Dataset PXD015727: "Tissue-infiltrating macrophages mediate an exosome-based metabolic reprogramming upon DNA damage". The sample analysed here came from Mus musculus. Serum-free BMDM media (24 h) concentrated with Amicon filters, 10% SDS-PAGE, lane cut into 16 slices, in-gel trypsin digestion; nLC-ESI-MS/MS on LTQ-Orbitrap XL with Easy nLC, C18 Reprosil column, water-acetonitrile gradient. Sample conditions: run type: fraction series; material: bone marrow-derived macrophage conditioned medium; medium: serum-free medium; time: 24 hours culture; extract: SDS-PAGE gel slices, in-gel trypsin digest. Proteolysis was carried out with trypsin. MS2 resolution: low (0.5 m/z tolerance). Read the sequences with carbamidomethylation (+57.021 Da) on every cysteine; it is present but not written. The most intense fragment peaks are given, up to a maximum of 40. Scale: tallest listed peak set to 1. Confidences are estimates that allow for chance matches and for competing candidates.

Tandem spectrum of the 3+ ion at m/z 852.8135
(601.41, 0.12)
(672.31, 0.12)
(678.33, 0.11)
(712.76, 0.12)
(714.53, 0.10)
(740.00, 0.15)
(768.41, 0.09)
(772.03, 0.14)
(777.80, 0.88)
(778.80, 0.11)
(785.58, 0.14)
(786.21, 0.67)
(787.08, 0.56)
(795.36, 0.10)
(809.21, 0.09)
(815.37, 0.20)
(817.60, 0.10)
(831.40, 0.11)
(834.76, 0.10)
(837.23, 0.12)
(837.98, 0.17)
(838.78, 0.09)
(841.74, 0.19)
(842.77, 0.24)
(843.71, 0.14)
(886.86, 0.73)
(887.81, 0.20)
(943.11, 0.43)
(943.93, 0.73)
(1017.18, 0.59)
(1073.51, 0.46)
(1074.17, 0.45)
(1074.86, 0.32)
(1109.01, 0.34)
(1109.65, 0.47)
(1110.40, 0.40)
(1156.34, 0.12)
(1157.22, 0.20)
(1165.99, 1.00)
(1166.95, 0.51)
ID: ILLANFLAQTEALMKGKLPEEAR, probable
Calculated monoisotopic mass: 2555.4145 Da; Share of listed intensity explained: 33%; Backbone bonds with an ion: 10 of 22; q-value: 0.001; Observed mass: 2555.419 Da; Residues the ladder does not order: A8-K17, P19-E21, A22-R23
Explained peaks:
(601.41, 0.12) "y5"
(672.31, 0.12) "?"
(678.33, 0.11) "y18+++"
(712.76, 0.12) "?"
(714.53, 0.10) "y6"
(740.00, 0.15) "y20+++"
(768.41, 0.09) "b7-NH3"
(772.03, 0.14) "?"
(777.80, 0.88) "?"
(778.80, 0.11) "?"
(785.58, 0.14) "b7"
(786.21, 0.67) "?"
(787.08, 0.56) "?"
(795.36, 0.10) "?"
(809.21, 0.09) "?"
(815.37, 0.20) "y22+++"
(817.60, 0.10) "?"
(831.40, 0.11) "?"
(834.76, 0.10) "?"
(837.23, 0.12) "?"
(837.98, 0.17) "?"
(838.78, 0.09) "?"
(841.74, 0.19) "?"
(842.77, 0.24) "?"
(843.71, 0.14) "?"
(886.86, 0.73) "y16++"
(887.81, 0.20) "?"
(943.11, 0.43) "y17++"
(943.93, 0.73) "?"
(1017.18, 0.59) "?"
(1073.51, 0.46) "y19++"
(1074.17, 0.45) "?"
(1074.86, 0.32) "?"
(1109.01, 0.34) "y20++"
(1109.65, 0.47) "?"
(1110.40, 0.40) "?"
(1156.34, 0.12) "b21++"
(1157.22, 0.20) "?"
(1165.99, 1.00) "y21++"
(1166.95, 0.51) "?"